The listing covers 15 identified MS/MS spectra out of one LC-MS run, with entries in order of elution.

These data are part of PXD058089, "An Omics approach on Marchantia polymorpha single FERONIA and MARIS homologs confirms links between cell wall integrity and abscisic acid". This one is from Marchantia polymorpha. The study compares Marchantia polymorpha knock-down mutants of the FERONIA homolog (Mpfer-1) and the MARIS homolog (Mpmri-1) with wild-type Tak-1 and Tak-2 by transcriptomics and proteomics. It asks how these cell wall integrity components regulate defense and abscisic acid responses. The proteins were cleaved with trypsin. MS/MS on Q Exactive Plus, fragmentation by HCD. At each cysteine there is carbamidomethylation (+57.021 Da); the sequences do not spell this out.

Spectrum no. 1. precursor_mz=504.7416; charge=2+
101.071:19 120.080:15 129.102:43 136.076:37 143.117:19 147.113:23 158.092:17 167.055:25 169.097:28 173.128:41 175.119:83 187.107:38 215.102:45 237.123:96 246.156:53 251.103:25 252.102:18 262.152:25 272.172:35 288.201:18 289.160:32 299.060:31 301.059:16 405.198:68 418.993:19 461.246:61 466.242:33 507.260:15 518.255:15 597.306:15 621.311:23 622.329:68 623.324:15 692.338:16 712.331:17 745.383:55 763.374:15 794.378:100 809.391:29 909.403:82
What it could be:
1. VDGDGVYQR (prob. 0.99)
Peak annotations:
101.071 imm Q
136.076 imm Y
158.092 y(1)-NH3
175.119 y(1)
187.107 a(2)
215.102 b(2)
466.242 y(3)
622.329 y(5)
794.378 y(7)
909.403 y(8)

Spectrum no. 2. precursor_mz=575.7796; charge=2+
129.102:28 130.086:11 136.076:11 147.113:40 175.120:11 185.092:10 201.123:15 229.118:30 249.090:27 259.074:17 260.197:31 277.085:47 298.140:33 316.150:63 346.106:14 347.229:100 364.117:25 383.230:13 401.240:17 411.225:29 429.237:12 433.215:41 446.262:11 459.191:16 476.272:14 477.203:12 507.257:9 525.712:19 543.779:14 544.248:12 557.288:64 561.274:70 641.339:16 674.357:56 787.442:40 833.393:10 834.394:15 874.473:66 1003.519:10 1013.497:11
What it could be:
1. M[+15.9949]ESLIQGNSR (prob. 0.99)
Peak annotations:
175.120 y(1)
201.123 internal SL
249.090 a(2)
259.074 b(2)-H2O
277.085 b(2)
346.106 b(3)-H2O
364.117 b(3)
433.215 y(4)
459.191 b(4)-H2O
477.203 b(4)
543.779 precursor-CH4SO²⁺
544.248 y(5)-NH3
561.274 y(5)
674.357 y(6)
787.442 y(7)
874.473 y(8)
1003.519 y(9)

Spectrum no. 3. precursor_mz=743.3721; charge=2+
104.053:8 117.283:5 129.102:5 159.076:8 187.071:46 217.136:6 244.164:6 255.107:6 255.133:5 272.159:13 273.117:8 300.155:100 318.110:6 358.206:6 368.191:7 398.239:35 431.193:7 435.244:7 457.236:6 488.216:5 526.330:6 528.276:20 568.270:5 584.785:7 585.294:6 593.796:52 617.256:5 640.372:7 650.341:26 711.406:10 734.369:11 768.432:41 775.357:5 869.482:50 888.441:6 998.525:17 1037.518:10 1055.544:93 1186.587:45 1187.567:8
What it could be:
1. DALMGETGANKPGPK (prob. 0.99)
Peak annotations:
104.053 imm M
129.102 y(1)-H2O
159.076 a(2)
187.071 b(2)
244.164 y(2)
272.159 a(3)
300.155 b(3)
318.110 internal MGE
398.239 y(4)
431.193 b(4)
435.244 y(9)²⁺
488.216 b(5)
526.330 y(5)
528.276 y(11)²⁺
584.785 y(12)-H2O²⁺
593.796 y(12)²⁺
617.256 b(6)
640.372 y(6)
650.341 y(13)²⁺
711.406 y(7)
734.369 precursor-H2O²⁺
768.432 y(8)
869.482 y(9)
998.525 y(10)
1055.544 y(11)
1186.587 y(12)

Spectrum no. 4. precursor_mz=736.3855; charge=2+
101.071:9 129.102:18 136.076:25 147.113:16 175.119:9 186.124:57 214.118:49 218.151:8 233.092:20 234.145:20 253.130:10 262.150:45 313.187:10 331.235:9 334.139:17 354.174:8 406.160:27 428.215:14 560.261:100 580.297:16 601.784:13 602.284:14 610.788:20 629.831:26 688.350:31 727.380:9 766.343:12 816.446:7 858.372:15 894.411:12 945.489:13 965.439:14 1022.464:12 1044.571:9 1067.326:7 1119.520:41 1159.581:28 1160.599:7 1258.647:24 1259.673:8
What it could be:
1. NVVDVEKPEEVSK (prob. 0.99)
Peak annotations:
129.102 y(1)-H2O
147.113 y(1)
186.124 a(2)
214.118 b(2)
234.145 y(2)
313.187 b(3)
428.215 b(4)
580.297 y(10)²⁺
629.831 y(11)²⁺
688.350 y(6)
727.380 precursor-H2O²⁺
816.446 y(7)
945.489 y(8)
1159.581 y(10)
1258.647 y(11)
Another precursor seems to contribute: YSTPGAQQNFDSR (2+), giving y(1) 175.119, y(2) 262.150, y(6) 766.343, y(7) 894.411, y(8) 965.439, y(9) 1022.464, y(10) 1119.520

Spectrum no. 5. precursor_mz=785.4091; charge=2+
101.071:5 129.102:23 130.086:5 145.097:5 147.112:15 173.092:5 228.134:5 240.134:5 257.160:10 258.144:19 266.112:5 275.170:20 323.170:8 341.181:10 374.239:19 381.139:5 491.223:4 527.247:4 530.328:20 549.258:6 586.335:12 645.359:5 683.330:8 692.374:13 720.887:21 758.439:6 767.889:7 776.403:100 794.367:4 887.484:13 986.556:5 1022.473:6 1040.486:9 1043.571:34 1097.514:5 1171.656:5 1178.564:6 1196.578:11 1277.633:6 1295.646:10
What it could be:
1. EGPDKGVELDGVVQK (prob. 0.99)
Peak annotations:
101.071 imm Q
129.102 y(1)-H2O
130.086 y(1)-NH3
147.112 y(1)
228.134 internal VQ
257.160 y(2)-H2O
258.144 y(2)-NH3
266.112 b(3)-H2O
275.170 y(2)
341.181 internal PDK
374.239 y(3)
381.139 b(4)-H2O
527.247 b(5)
530.328 y(5)
549.258 b(11)²⁺
586.335 y(11)²⁺
645.359 y(6)
683.330 b(7)
692.374 y(13)²⁺
720.887 y(14)²⁺
758.439 y(7)
776.403 precursor-H2O²⁺
794.367 b(8)-H2O
887.484 y(8)
986.556 y(9)
1022.473 b(10)-H2O
1040.486 b(10)
1043.571 y(10)
1097.514 b(11)
1171.656 y(11)
1178.564 b(12)-H2O
1196.578 b(12)
1277.633 b(13)-H2O
1295.646 b(13)

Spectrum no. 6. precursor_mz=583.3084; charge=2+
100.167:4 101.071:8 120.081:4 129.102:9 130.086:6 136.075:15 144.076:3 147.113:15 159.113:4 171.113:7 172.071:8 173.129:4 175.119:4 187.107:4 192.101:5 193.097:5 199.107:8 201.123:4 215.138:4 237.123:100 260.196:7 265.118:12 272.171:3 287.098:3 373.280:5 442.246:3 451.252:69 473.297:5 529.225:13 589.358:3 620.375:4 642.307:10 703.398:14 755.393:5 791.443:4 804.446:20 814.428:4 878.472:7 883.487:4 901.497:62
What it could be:
1. TYPTNTDIIK (prob. 0.99)
Peak annotations:
129.102 y(1)-H2O
130.086 y(1)-NH3
136.075 imm Y
147.113 y(1)
171.113 internal PT-CO
199.107 internal PT
237.123 a(2)
260.196 y(2)
265.118 b(2)
373.280 y(3)
442.246 y(8)-H2O²⁺
451.252 y(8)²⁺
529.225 internal PTNTD
589.358 y(5)
642.307 internal PTNTDI
703.398 y(6)
804.446 y(7)
883.487 y(8)-H2O
901.497 y(8)

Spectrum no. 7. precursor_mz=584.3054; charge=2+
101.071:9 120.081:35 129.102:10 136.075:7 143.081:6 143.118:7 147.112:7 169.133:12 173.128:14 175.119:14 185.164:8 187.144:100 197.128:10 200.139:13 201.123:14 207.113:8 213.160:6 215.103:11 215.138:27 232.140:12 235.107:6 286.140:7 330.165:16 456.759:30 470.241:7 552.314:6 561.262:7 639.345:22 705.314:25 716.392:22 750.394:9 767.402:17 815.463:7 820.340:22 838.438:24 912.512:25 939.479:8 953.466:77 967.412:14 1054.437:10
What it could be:
1. TLDAQSYTLR (prob. 0.99)
Peak annotations:
101.071 imm Q
136.075 imm Y
175.119 y(1)
187.144 a(2)
197.128 b(2)-H2O
215.138 b(2)
330.165 b(3)
552.314 y(4)
639.345 y(5)
767.402 y(6)
838.438 y(7)
953.466 y(8)

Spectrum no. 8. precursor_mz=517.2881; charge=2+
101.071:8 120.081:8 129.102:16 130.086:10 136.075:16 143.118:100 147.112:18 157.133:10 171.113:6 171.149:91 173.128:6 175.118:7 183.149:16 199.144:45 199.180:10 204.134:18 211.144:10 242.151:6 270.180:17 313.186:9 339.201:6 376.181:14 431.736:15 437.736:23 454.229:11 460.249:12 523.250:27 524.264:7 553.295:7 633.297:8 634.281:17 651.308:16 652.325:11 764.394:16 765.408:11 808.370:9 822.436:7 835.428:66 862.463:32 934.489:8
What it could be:
1. VVALQFGDGK (prob. 0.99)
Peak annotations:
101.071 imm Q
120.081 imm F
129.102 y(1)-H2O
130.086 y(1)-NH3
143.118 internal VA-CO
147.112 y(1)
171.113 internal VA
171.149 a(2)
199.144 b(2)
204.134 y(2)
242.151 internal LQ
270.180 b(3)
313.186 internal ALQ
376.181 y(4)
523.250 y(5)
633.297 y(6)-H2O
634.281 y(6)-NH3
651.308 y(6)
764.394 y(7)
835.428 y(8)
934.489 y(9)

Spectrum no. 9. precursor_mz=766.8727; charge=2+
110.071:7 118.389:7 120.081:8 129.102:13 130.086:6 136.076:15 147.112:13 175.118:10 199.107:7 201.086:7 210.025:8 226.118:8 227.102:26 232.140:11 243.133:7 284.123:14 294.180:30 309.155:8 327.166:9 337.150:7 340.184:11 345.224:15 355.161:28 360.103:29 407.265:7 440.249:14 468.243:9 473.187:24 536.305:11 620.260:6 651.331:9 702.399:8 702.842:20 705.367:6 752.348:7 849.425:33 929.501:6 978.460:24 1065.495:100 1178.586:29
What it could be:
1. AGPEISEGSCTVLGR (prob. 0.99)
Peak annotations:
175.118 y(1)
199.107 internal PE-CO
226.118 b(3)
227.102 internal PE
232.140 y(2)
243.133 internal EI
284.123 internal GPE
327.166 a(4)
337.150 b(4)-H2O
340.184 internal PEI
345.224 y(3)
355.161 b(4)
440.249 a(5)
468.243 b(5)
702.842 y(13)²⁺
705.367 y(6)
849.425 y(8)
978.460 y(9)
1065.495 y(10)
1178.586 y(11)

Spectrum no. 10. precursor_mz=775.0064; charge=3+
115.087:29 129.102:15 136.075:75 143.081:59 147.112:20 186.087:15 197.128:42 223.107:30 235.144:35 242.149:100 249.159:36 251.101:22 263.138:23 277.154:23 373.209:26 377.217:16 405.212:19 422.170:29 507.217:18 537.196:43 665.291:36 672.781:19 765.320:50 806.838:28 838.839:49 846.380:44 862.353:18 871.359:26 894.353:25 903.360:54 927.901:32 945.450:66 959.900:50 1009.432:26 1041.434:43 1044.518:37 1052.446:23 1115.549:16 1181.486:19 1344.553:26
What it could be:
1. AAVYLEM[+15.9949]GQYENCIKDCDK (prob. 0.99)
Peak annotations:
115.087 a(2)
129.102 y(1)-H2O
136.075 imm Y
143.081 b(2)
147.112 y(1)
186.087 internal GQ
235.144 internal VY-CO
242.149 b(3)
249.159 internal YL-CO
263.138 internal VY
277.154 internal YL
377.217 a(4)
405.212 b(4)
422.170 y(3)
537.196 y(4)
665.291 y(5)
672.781 y(10)²⁺
765.320 y(12)²⁺
806.838 y(13)-CH4SO²⁺
838.839 y(13)²⁺
871.359 y(14)-CH4SO²⁺
894.353 y(14)-H2O²⁺
903.360 y(14)²⁺
927.901 y(15)-CH4SO²⁺
959.900 y(15)²⁺
1009.432 y(16)-CH4SO²⁺
1041.434 y(16)²⁺
1052.446 y(8)
1181.486 y(9)
1344.553 y(10)
Another precursor seems to contribute: SYANAVVSAAEDPEK (2+), giving b(2) 251.101, y(3) 373.209, b(5) 507.217, y(8) 846.380, y(9) 945.450, y(10) 1044.518, y(11) 1115.549

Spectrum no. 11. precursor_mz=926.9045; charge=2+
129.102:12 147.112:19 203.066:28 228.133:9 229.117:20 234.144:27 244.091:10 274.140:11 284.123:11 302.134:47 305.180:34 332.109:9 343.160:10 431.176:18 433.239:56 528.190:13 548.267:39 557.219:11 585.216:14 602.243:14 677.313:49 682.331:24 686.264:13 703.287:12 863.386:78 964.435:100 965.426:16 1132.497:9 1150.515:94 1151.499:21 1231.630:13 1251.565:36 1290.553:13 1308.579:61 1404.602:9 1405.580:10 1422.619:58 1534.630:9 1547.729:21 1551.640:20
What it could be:
1. SDVENGTWTWEDGAASK (prob. 0.99)
Peak annotations:
129.102 y(1)-H2O
147.112 y(1)
203.066 b(2)
229.117 internal VE
234.144 y(2)
244.091 internal EN
274.140 a(3)
284.123 b(3)-H2O
302.134 b(3)
305.180 y(3)
343.160 internal VEN
431.176 b(4)
433.239 y(5)
528.190 b(5)-NH3
548.267 y(6)
585.216 b(6)-NH3
602.243 b(6)
677.313 y(7)
686.264 b(7)-NH3
703.287 b(7)
863.386 y(8)
964.435 y(9)
1132.497 y(10)-H2O
1150.515 y(10)
1251.565 y(11)
1308.579 y(12)
1404.602 y(13)-H2O
1422.619 y(13)
1534.630 y(14)-NH3

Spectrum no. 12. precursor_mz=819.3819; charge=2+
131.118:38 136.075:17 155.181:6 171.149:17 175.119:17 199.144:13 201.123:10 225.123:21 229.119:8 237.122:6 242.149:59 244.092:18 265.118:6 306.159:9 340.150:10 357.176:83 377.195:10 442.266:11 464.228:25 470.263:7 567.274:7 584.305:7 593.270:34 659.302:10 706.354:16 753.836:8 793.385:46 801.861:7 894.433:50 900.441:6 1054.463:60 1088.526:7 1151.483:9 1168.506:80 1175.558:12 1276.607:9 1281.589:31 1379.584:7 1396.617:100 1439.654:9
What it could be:
1. LQDLNCTSIESAMR (prob. 0.99)
Peak annotations:
175.119 y(1)
201.123 internal SI
225.123 b(2)-NH3
229.119 internal DL
242.149 b(2)
244.092 internal QD
306.159 y(2)
340.150 b(3)-NH3
357.176 b(3)
377.195 y(3)
442.266 a(4)
464.228 y(4)
470.263 b(4)
567.274 b(5)-NH3
584.305 b(5)
593.270 y(5)
706.354 y(6)
753.836 y(13)-H2O²⁺
793.385 y(7)
894.433 y(8)
1054.463 y(9)
1151.483 y(10)-NH3
1168.506 y(10)
1281.589 y(11)
1379.584 y(12)-NH3
1396.617 y(12)
Another precursor seems to contribute: VVYTSSTAAVFYSDK (2+), giving b(2) 199.144, y(5) 659.302, y(8) 900.441, y(10) 1088.526, y(11) 1175.558, y(12) 1276.607

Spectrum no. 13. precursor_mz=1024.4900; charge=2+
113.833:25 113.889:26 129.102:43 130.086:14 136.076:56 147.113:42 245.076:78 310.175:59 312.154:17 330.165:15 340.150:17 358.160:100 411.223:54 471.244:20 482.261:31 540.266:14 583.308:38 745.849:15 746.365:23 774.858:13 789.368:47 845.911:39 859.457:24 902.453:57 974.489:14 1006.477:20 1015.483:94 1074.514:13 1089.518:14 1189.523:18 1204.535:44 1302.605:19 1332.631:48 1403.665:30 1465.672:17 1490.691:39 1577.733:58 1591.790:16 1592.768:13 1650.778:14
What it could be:
1. EDILSSAKDDDLYTATYK (prob. 0.99)
Peak annotations:
129.102 y(1)-H2O
130.086 y(1)-NH3
136.076 imm Y
147.113 y(1)
245.076 b(2)
310.175 y(2)
330.165 a(3)
340.150 b(3)-H2O
358.160 b(3)
411.223 y(3)
471.244 b(4)
482.261 y(4)
540.266 b(5)-H2O
583.308 y(5)
745.849 y(13)²⁺
746.365 y(6)
774.858 b(14)-H2O²⁺
789.368 y(14)²⁺
845.911 y(15)²⁺
859.457 y(7)
902.453 y(16)²⁺
974.489 y(8)
1015.483 precursor-H2O²⁺
1089.518 y(9)
1189.523 b(11)
1204.535 y(10)
1302.605 b(12)
1332.631 y(11)
1403.665 y(12)
1465.672 b(13)
1490.691 y(13)
1577.733 y(14)

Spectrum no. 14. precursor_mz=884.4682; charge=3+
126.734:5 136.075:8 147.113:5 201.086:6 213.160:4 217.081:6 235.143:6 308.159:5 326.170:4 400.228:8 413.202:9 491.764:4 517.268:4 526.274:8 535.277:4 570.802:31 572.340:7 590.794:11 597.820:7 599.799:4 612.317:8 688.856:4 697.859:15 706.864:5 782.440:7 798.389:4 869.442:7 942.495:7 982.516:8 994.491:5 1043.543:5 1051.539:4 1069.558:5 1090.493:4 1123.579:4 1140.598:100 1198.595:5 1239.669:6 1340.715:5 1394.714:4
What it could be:
1. EAPKDVTAGLSELTVPTGGQQGPTAVK (prob. 0.90)
Peak annotations:
147.113 y(1)
201.086 b(2)
217.081 internal SE
491.764 b(10)²⁺
526.274 b(11)-H2O²⁺
535.277 b(11)²⁺
570.802 y(12)²⁺
572.340 y(6)
590.794 b(12)-H2O²⁺
599.799 b(12)²⁺
697.859 b(14)-H2O²⁺
706.864 b(14)²⁺
869.442 b(9)
942.495 y(10)
982.516 b(10)
1043.543 y(11)
1051.539 b(11)-H2O
1069.558 b(11)
1123.579 y(12)-NH3
1140.598 y(12)
1198.595 b(12)
1239.669 y(13)
1340.715 y(14)
1394.714 b(14)-H2O

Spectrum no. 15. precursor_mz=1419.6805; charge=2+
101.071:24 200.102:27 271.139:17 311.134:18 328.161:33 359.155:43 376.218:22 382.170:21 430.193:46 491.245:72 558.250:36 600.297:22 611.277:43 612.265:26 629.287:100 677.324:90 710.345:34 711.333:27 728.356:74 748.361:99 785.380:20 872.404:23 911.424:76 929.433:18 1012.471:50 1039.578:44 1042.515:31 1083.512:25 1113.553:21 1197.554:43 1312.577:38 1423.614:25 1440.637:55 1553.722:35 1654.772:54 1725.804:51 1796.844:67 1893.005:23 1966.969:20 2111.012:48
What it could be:
1. TEQAQAVGSGIAATIQDNATYAWDQTK (prob. 0.99)
Peak annotations:
101.071 imm Q
200.102 internal QA
271.139 internal AQA
328.161 internal QAQ
359.155 b(3)
376.218 y(3)
430.193 b(4)
491.245 y(4)
558.250 b(5)
611.277 b(6)-H2O
612.265 b(6)-NH3
629.287 b(6)
677.324 y(5)
710.345 b(7)-H2O
711.333 b(7)-NH3
728.356 b(7)
748.361 y(6)
785.380 b(8)
872.404 b(9)
911.424 y(7)
929.433 b(10)
1012.471 y(8)
1042.515 b(11)
1083.512 y(9)
1113.553 b(12)
1197.554 y(10)
1312.577 y(11)
1423.614 y(12)-NH3
1440.637 y(12)
1553.722 y(13)
1654.772 y(14)
1725.804 y(15)
1796.844 y(16)
2111.012 y(20)